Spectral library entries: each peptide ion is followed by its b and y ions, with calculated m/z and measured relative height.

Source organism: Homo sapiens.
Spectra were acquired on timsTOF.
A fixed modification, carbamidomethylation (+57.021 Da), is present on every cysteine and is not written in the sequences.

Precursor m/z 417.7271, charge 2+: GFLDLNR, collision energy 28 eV
289.162 374 y2
402.246 564 y3
433.208 349 b4
517.273 999 y4
630.357 846 y5

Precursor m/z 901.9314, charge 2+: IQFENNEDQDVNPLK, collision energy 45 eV
242.150 449 b2
260.197 390 y2
357.250 364 y3
389.218 550 b3
471.293 999 y4
518.261 796 b4
570.361 711 y5
685.388 483 y6
813.446 288 y7
875.389 880 b7
928.473 508 y8
990.416 178 b8
1057.516 305 y9
1171.559 550 y10
1233.502 635 b10
1414.645 76 y12
1561.713 212 y13

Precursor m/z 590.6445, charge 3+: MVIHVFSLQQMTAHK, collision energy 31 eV
364.202 600 b6^2
422.211 589 y7^2
456.257 321 y4
481.259 54 b4
522.269 583 y9^2
528.289 464 b9^2
580.328 119 b5
587.297 404 y5
592.318 999 b10^2
708.362 59 b12^2
713.867 571 y12^2
715.356 428 y6
727.396 380 b6
814.428 559 b7
819.943 565 y14^2
843.414 125 y7
1190.599 339 y10
1289.667 202 y11

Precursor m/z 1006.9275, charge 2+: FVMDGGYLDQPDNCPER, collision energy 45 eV
401.214 819 y3
493.212 539 b4
550.233 629 b5
561.245 719 y4
675.288 400 y5
770.318 539 b7
883.402 999 b8
887.368 300 y7
998.429 619 b9
1015.426 370 y8
1126.487 639 b10
1130.453 270 y9
1243.537 509 y10
1406.600 240 y11
1520.643 90 y13

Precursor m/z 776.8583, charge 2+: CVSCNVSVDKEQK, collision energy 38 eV
260.106 525 b2
347.138 626 b3
404.214 575 y3
532.309 575 y4
647.336 555 y5
720.280 596 b6
746.404 515 y6
833.436 999 y7
906.381 504 b8
932.505 827 y8
1046.548 363 y9
1206.578 686 y10
1278.545 232 b11
1293.610 504 y11

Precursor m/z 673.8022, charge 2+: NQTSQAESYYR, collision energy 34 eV
501.246 481 y3
588.278 293 y4
717.320 473 y5
788.357 278 y6
916.416 999 y7
1003.448 668 y8
1104.496 579 y9

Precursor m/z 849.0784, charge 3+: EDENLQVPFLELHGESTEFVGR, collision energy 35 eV
245.077 876 b2
374.119 999 b3
488.162 434 b4
601.246 130 b5
680.828 659 y12^2
729.305 405 b6
810.904 572 y14^2
828.373 507 b7
859.431 492 y15^2
908.965 622 y16^2
972.994 622 y17^2
1029.536 427 y18^2

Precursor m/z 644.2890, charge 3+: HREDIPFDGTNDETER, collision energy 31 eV
304.162 862 y2
374.690 500 b6^2
534.249 999 b9^2
534.252 709 y4
538.237 725 b4
649.279 395 y5
651.321 322 b5
748.374 72 b6
763.322 644 y6
921.391 451 y8
1036.418 411 y9
1067.490 314 b9

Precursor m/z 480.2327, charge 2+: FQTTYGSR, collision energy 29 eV
262.151 297 y2
276.134 285 b2
319.172 353 y3
377.182 233 b3
482.236 222 y4
583.283 443 y5
684.331 999 y6
812.390 161 y7